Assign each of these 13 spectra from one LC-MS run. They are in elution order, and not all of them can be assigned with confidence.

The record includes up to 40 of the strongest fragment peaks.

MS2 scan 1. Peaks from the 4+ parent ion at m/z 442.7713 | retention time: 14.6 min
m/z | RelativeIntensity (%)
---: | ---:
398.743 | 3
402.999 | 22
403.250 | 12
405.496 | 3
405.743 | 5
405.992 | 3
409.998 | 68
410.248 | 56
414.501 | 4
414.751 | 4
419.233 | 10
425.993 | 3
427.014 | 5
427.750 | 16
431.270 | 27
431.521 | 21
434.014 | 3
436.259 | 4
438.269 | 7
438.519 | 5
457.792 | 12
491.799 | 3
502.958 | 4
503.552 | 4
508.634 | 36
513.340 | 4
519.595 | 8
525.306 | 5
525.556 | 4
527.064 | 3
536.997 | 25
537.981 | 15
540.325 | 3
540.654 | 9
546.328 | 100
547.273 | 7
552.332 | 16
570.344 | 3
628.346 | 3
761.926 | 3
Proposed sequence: RKRGLNEKGRKAELL - likely, 80%
Identified fragments: [(419.233, "b7-NH3++"), (427.750, "b7++"), (438.269, "parent-H2O++++"), (438.519, "parent-NH3++++"), (457.792, "y8++"), (491.799, "b8++"), (508.634, "b13+++"), (546.328, "b14+++")]

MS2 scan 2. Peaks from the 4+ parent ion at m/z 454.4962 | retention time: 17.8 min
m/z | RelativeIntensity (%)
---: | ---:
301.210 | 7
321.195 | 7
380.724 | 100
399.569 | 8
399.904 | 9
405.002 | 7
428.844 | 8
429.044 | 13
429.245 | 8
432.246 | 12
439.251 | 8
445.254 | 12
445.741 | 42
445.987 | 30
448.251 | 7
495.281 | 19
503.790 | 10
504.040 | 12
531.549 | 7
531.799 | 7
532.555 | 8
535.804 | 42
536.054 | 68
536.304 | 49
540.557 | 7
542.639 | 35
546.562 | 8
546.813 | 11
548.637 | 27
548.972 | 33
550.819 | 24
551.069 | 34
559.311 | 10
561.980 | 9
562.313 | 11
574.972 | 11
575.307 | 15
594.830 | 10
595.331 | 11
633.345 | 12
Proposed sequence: GNGRLEAQC(cam)IDGKKRL - probable, 90%
Formula: C74H131N27O24S
Theoretical neutral mass: 1813.9581 Da
Precursor error: -1.3 ppm
Identified fragments: [(301.210, "y5++"), (495.281, "y8++"), (548.637, "y14+++"), (548.972, "y14+++ iso1"), (559.311, "y9++"), (594.830, "y10++"), (595.331, "y10++ iso1")]

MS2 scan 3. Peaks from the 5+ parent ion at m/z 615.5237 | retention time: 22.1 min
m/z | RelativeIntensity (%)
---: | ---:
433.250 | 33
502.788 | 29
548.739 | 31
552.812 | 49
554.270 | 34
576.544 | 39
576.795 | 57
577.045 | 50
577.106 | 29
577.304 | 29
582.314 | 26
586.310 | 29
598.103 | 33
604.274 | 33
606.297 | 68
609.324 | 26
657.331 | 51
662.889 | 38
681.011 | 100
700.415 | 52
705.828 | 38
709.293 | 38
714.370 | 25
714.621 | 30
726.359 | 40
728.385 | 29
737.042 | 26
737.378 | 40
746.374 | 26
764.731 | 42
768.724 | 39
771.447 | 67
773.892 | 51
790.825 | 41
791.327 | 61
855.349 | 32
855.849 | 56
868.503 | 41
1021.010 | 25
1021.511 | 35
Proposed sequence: GTSRVAAKKEAPKEEEEEAPAPKKAAGFF - possible, 60%
Identified fragments: [(433.250, "y8++"), (552.812, "y11++"), (657.331, "b18+++"), (662.889, "b13++"), (681.011, "b19+++"), (737.042, "b21+++"), (737.378, "y14-H2O++"), (746.374, "y14++"), (771.447, "b8"), (1021.010, "b19++"), (1021.511, "b19++ iso1")]

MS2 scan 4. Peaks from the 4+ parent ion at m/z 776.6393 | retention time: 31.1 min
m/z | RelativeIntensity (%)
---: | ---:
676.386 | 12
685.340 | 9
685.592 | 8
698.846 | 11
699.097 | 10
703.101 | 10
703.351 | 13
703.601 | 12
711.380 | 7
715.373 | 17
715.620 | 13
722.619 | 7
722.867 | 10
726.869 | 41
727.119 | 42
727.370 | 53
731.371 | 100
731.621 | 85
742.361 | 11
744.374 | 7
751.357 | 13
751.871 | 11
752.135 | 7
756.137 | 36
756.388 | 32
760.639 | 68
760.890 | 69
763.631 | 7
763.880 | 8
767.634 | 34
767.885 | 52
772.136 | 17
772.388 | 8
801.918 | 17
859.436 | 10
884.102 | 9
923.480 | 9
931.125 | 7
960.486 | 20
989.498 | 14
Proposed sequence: HSTKSGEETTSLKDYVTRM(ox)KEGQKAIY - possible, 60%
Identified fragments: [(685.340, "b13-NH3++"), (711.380, "y12-H2O++"), (742.361, "b14-H2O++"), (751.357, "b14++"), (760.639, "parent-CH4SO++++"), (760.890, "parent-CH4SO++++ iso1"), (772.136, "parent-H2O++++"), (772.388, "parent-NH3++++"), (801.918, "y13++"), (859.436, "y14++"), (884.102, "y23+++"), (923.480, "y15++"), (960.486, "y25+++"), (989.498, "y26+++")]

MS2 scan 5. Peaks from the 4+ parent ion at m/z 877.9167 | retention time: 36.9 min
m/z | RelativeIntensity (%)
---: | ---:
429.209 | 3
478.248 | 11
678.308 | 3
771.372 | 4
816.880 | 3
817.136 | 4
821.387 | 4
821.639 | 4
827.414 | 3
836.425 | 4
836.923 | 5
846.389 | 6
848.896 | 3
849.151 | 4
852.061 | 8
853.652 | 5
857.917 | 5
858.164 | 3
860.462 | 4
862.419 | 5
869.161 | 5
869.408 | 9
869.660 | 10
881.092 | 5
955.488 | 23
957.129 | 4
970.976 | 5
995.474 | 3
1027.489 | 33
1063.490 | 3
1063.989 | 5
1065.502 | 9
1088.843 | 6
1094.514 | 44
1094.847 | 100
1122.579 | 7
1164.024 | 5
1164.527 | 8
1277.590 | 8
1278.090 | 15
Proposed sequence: VQSNPDEVC(cam)PAGWKPGDKTM(ox)KPDPKGSKEYF - probable, 90%
Formula: C154H234N40O50S2
Theoretical neutral mass: 3507.6439 Da
Precursor error: -1.8 ppm
Identified fragments: [(429.209, "b4"), (478.248, "y8++"), (827.414, "y22+++"), (836.425, "y14++"), (836.923, "y14++ iso1"), (852.061, "b23+++"), (869.408, "b8"), (955.488, "y8"), (970.976, "y17++"), (1027.489, "y27+++"), (1065.502, "y28+++"), (1094.514, "y29+++"), (1094.847, "y29+++ iso1"), (1277.590, "b23++"), (1278.090, "b23++ iso1")]

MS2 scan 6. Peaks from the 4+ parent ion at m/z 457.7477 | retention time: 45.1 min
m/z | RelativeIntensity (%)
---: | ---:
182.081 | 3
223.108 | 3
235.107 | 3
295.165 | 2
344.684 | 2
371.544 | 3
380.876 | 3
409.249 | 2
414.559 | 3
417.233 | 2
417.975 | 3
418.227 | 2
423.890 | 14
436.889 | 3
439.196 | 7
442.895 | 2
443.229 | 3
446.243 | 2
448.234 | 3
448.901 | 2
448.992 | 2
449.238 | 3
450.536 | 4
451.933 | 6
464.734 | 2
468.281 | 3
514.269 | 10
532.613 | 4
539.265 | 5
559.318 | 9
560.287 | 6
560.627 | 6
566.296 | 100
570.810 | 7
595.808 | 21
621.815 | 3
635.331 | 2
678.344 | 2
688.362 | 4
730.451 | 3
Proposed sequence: LSDAGHHPIVLEGRDVL - probable, 90%
Formula: C80H130N24O25
Theoretical neutral mass: 1826.9639 Da
Precursor error: -1.2 ppm
Identified fragments: [(344.684, "y6++"), (380.876, "b11+++"), (423.890, "b12+++"), (442.895, "b13+++"), (443.229, "b13+++ iso1"), (464.734, "b9++"), (514.269, "b10++"), (559.318, "y5"), (566.296, "b16+++"), (570.810, "b11++"), (635.331, "b12++"), (688.362, "y6")]

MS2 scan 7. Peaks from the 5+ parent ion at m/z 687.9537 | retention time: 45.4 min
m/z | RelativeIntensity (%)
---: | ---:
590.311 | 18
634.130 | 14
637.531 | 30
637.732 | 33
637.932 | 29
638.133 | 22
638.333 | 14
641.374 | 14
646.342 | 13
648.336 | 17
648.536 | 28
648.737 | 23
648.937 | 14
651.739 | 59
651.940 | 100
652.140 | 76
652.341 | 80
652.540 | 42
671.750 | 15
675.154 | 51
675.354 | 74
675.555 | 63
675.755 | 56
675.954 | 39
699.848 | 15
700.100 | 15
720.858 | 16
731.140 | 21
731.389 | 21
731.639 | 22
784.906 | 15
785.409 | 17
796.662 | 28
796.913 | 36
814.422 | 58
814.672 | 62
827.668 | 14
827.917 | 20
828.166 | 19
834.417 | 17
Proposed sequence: KIQRDM(ox)AERGHSLESIKSSIAARKPDFDAY - possible, 60%
Identified fragments: [(590.311, "y16+++"), (641.374, "b5"), (675.154, "parent-CH4SO^5"), (675.354, "parent-CH4SO^5 iso1"), (675.555, "parent-CH4SO^5 iso2"), (675.755, "parent-CH4SO^5 iso3"), (720.858, "y13++"), (784.906, "y14++"), (785.409, "b21+++"), (834.417, "b14++")]

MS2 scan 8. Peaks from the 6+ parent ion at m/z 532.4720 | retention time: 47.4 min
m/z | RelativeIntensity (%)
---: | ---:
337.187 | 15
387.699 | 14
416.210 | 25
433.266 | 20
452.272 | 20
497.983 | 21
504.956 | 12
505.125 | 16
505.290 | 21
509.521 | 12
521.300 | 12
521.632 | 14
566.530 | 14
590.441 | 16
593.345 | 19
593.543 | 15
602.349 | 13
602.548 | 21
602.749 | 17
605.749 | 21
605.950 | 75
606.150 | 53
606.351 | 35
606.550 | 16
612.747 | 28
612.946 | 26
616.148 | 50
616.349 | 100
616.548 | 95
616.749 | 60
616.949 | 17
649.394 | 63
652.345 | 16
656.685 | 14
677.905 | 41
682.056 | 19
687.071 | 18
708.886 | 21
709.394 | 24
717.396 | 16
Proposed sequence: IDKVGAGKHIQAGASKVLITAPAKDKDIPTF - possible, 60%
Identified fragments: [(521.300, "b16+++"), (521.632, "b16+++ iso1"), (652.345, "y12++"), (687.071, "b21+++"), (708.886, "y13++"), (709.394, "y13++ iso1"), (717.396, "b15++")]

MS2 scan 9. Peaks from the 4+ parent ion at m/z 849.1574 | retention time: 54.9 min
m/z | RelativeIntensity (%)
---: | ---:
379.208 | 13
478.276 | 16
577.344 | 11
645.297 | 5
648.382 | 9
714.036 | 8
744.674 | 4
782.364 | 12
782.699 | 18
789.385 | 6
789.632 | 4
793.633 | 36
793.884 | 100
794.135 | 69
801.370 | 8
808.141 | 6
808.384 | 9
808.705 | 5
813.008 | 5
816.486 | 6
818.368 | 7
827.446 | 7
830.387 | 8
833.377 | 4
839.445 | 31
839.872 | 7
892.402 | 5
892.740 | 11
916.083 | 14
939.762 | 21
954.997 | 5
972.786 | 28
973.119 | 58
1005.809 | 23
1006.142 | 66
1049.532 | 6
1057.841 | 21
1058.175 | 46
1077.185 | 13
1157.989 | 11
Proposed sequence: SALDDKGNKDKEAAADSGAGGSDALGSGEAAVVRGF - probable, 90%
Formula: C139H225N43O56
Theoretical neutral mass: 3392.6080 Da
Precursor error: -2.2 ppm
Identified fragments: [(379.208, "y3"), (478.276, "y4"), (577.344, "y5"), (648.382, "y6"), (744.674, "b24+++"), (782.364, "b25+++"), (782.699, "b25+++ iso1"), (801.370, "b8"), (830.387, "b27+++"), (892.402, "b29+++"), (892.740, "b29+++ iso1"), (916.083, "b30+++"), (939.762, "b31+++"), (972.786, "b32+++"), (973.119, "b32+++ iso1"), (1005.809, "b33+++"), (1006.142, "b33+++ iso1"), (1049.532, "y11"), (1057.841, "b34+++"), (1058.175, "b34+++ iso1")]

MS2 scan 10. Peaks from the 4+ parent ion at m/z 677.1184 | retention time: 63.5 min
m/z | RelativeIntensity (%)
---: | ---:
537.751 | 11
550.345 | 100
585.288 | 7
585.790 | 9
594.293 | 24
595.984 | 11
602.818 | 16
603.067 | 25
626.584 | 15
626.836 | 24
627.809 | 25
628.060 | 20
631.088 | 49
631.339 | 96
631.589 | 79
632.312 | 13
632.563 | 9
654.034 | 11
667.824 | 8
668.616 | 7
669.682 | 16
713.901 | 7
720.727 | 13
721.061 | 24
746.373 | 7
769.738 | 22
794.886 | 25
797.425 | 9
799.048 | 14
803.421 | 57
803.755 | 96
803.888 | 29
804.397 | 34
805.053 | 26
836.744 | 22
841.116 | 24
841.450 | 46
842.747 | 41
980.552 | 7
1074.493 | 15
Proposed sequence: ALLTM(ox)EAPVSLHPDDIRDEKVKVL - probable, 90%
Formula: C119H201N31O38S
Theoretical neutral mass: 2704.4470 Da
Precursor error: -0.9 ppm
Identified fragments: [(550.345, "y9++"), (602.818, "y21++++"), (603.067, "y21++++ iso1"), (631.088, "y22++++"), (631.339, "b12-H2O++"), (654.034, "y17+++"), (713.901, "y12++"), (720.727, "y19+++"), (721.061, "y19+++ iso1"), (746.373, "b7"), (769.738, "y20+++"), (794.886, "b15-H2O++"), (803.421, "y21+++"), (803.755, "y21+++ iso1"), (803.888, "b15++"), (841.116, "y22+++"), (841.450, "y22+++ iso1"), (980.552, "y17++")]

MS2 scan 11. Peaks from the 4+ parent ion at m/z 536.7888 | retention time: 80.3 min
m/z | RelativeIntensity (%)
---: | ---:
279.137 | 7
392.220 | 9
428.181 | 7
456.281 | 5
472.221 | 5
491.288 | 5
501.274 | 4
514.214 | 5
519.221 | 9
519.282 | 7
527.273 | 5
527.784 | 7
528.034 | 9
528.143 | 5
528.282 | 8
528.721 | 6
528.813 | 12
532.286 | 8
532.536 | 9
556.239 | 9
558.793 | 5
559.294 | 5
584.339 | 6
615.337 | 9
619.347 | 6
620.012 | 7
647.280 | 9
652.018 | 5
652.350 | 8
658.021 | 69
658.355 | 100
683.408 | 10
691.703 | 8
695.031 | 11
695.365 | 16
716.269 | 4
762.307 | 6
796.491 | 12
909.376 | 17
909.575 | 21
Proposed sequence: ATDEKIGSLLDQSITRHFL - probable, 85%
Formula: C94H154N26O31
Theoretical neutral mass: 2143.1273 Da
Precursor error: -0.6 ppm
Identified fragments: [(501.274, "y8++"), (532.286, "parent-H2O++++"), (532.536, "parent-NH3++++"), (558.793, "y9++"), (559.294, "y9++ iso1"), (615.337, "y10++"), (658.021, "y17+++"), (658.355, "y17+++ iso1"), (691.703, "y18+++")]

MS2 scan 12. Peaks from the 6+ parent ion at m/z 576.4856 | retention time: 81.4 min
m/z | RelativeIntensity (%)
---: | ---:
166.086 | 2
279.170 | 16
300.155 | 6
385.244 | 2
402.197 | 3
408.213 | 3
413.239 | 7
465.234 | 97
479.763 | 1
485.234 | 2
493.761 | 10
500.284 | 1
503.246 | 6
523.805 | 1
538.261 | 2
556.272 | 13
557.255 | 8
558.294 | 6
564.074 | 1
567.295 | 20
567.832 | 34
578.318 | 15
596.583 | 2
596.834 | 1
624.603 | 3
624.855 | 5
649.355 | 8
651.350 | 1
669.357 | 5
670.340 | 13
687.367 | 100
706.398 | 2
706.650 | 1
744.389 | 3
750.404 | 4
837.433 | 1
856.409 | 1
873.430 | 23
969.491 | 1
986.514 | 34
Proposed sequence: KEM(ox)NIDLVIEGTGVFIDKVGAGKHIQAGASKVL - possible, 60%
Identified fragments: [(279.170, "y6-NH3++"), (567.832, "y11-NH3++")]

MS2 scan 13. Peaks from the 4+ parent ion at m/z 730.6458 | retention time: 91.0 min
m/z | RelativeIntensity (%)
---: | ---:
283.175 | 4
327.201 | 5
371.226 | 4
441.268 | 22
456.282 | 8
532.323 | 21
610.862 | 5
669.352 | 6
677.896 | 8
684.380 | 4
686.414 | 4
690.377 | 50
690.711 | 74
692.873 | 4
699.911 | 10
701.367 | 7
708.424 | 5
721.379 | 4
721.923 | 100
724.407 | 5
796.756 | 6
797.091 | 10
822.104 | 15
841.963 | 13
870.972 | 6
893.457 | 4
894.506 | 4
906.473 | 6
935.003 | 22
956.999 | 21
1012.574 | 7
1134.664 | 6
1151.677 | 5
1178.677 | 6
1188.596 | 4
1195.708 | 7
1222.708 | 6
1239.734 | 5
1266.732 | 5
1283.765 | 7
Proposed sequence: LDKVPVNQITAC(cam)EDVILKHVDPRLF - probable, 90%
Formula: C131H215N35O38S
Theoretical neutral mass: 2918.5688 Da
Precursor error: -5.0 ppm
Identified fragments: [(456.282, "b4"), (532.323, "y4"), (610.862, "y10-NH3++"), (796.756, "b21+++"), (797.091, "b21+++ iso1"), (822.104, "y21+++"), (894.506, "b8"), (906.473, "y15++"), (956.999, "y16++")]

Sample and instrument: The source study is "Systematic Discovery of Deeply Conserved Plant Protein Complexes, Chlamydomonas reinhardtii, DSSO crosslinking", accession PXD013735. Origin (species): Chlamydomonas reinhardtii. Sample details: run type: fraction series; strain: UTEX 90; material: whole-cell native extract; treatment: DSSO crosslinking (0.5 mM, 1 hour); extract: size exclusion chromatography fraction of native extract; fraction: SEC fraction 19. The protease here was chymotrypsin. Instrument: Orbitrap Fusion Lumos, CID.